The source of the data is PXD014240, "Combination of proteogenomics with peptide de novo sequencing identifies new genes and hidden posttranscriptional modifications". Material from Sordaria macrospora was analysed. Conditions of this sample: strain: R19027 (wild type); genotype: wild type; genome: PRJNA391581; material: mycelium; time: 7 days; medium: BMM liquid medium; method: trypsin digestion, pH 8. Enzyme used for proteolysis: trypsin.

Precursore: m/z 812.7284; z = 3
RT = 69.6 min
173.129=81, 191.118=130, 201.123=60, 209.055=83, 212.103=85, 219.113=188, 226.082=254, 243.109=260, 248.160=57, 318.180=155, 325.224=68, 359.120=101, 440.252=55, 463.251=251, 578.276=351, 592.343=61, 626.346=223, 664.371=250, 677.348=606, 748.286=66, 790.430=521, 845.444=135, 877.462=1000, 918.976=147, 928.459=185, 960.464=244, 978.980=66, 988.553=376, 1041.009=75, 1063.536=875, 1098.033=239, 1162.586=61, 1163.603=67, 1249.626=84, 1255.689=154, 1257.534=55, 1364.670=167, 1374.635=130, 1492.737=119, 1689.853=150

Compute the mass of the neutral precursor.
It comes to 2435.163 Da, via (m/z − 1.00728) × 3.

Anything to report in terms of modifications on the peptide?
No modification to report.

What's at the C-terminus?
Lysine (K)

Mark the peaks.
y2 +TK (248.160); y4 +NT (463.251); y5 +D (578.276); y6 +V (677.348); y7 +L (790.430); y8 +S (877.462); y9 +W (1063.536); y11 +SV (1249.626); y12 +D (1364.670); b2 +NQ (243.109); b6 (748.286); b2-NH3 (226.082); b11-NH3 (1257.534); internal SL-CO (173.129); internal SL (201.123); internal PVK (325.224); internal NDE (359.120); internal PVKD (440.252); internal PVKDSV (626.346)

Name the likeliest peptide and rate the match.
{"NQNDEFPVKDSVWSLVDNTTK": "99%"}